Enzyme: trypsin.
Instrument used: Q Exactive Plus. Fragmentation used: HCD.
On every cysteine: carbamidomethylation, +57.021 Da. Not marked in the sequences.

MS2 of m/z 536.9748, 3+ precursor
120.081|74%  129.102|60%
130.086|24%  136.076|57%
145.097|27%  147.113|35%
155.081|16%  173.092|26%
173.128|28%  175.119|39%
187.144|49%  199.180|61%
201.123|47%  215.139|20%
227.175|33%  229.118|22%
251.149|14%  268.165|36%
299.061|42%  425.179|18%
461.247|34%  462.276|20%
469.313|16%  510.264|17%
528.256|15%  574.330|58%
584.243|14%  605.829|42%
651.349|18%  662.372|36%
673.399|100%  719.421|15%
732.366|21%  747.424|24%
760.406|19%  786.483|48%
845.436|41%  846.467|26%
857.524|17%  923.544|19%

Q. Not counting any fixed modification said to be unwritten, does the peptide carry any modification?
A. Nope.

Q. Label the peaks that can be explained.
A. 145.097 a2; 155.081 b2-H2O; 173.092 b2; 175.119 y1; 268.165 b3-H2O; 425.179 internal-SAEH; 461.247 y5; 462.276 y9++; 574.330 y6; 605.829 y12++; 662.372 y13++; 673.399 y7; 786.483 y8; 923.544 y9

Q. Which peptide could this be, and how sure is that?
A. ATLLSAEHIVIATGGR [near certain]

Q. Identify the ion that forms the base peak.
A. The peak at m/z 673.399 is y7: the last 7 residues (VIATGGR), charge 1+.